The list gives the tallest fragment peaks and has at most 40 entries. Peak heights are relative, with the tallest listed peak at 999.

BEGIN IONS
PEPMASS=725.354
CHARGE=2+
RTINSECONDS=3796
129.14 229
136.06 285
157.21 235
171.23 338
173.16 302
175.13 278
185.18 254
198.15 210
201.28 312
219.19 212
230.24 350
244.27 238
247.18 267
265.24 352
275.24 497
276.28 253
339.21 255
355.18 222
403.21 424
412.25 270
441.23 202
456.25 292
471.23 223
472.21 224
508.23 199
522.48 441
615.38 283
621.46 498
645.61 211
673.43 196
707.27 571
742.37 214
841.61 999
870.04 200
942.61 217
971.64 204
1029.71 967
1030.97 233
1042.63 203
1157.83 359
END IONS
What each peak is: y1 175.13, y2 276.28, y4 522.48, y5 621.46, y7 841.61, y8 942.61, y8++ 472.21, y9 1029.71, y10 1157.83, b4 508.23, y1-H2O 157.21, b2-H2O 275.24, b3-H2O 403.21, a2 265.24
Interpretation: EYQSTGYVFVTR
Chance of being right: 99%
Monoisotopic mass: 1448.6936 Da | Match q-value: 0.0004 | Source protein: Integrase, putative (DR_0513, Q9RX02) | Location: 300-311 | Species: Deinococcus radiodurans | Neutral mass: 1448.693 Da | Order taken from the database: E1-Y2, G6-Y7, F9-V10

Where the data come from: Proteolysis: trypsin. Fragmentation was done with HCD. The fragment scans are low resolution (about ±0.5 m/z).